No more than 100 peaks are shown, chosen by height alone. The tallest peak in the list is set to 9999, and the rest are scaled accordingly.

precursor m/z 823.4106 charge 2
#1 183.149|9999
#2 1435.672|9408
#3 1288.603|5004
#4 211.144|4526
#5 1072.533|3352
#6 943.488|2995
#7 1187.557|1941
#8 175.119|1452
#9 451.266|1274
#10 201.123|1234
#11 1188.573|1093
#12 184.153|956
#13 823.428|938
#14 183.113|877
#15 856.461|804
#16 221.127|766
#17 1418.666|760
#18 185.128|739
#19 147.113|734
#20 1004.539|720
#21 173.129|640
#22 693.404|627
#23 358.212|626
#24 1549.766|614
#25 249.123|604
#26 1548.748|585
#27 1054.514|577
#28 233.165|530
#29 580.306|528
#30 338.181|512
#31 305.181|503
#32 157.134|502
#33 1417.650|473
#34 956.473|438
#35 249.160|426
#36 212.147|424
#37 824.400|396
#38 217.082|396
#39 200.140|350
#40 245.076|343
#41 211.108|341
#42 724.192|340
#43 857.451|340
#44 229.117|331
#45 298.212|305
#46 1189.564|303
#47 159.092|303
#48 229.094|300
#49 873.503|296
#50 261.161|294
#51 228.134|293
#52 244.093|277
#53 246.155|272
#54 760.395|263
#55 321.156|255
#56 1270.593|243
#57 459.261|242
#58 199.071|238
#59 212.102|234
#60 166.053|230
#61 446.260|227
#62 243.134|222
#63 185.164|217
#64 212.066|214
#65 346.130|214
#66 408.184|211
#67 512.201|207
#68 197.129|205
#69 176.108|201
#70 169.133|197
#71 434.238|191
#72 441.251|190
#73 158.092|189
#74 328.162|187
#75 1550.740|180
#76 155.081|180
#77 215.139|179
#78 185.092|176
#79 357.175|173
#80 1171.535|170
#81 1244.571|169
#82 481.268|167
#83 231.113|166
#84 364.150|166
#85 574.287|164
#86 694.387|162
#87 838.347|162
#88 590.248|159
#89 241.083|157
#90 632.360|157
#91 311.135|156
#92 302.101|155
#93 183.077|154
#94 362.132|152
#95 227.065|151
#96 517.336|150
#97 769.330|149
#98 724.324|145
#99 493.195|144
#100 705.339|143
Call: PIFTDESYLELYR
How sure: 0.90
Not ruled out: ENERITISEDGNLR, 0.05
Another sequence also explains some of the peaks.
Formula: C77H112N16O24; Precursor mass error: +1.9 ppm; Backbone bonds with an ion: 11 of 12; Precursor neutral mass: 1644.807 Da; Residues whose order the peaks leave open: Y8-L9
Labelled peaks (top candidate): 158.092 y1-17, 175.119 y1, 183.149 a2, 184.153 a2+i, 199.071 int. TD-18, 211.144 b2, 212.147 b2+i, 215.139 int. LE-28, 217.082 int. TD, 221.127 int. FT-28, 227.065 int. DE-18, 231.113 int. FT-18, 233.165 int. IF-28, 243.134 int. LE, 245.076 int. DE, 249.123 int. FT, 261.161 int. IF, 321.156 y2-17, 338.181 y2, 358.212 b3, 364.150 int. FTD, 434.238 y3-17, 441.251 b4-18, 451.266 y3, 459.261 b4, 493.195 int. FTDE, 574.287 b5, 580.306 y4, 856.461 y6, 943.488 y7, 1054.514 y8-18, 1072.533 y8, 1187.557 y9, 1270.593 y10-18, 1288.603 y10, 1417.650 y11-18, 1435.672 y11, 1548.748 y12

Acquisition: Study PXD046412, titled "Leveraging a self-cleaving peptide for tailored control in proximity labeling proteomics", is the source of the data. Biological source: Homo sapiens. Sample conditions: material: cells; extract: streptavidin pull-down of biotinylated proteins. Proteolytic enzyme: trypsin. Data were collected on Q Exactive HF. Peaks come from MaxQuant's processed lists, in which most multiply charged fragments are given as 1+.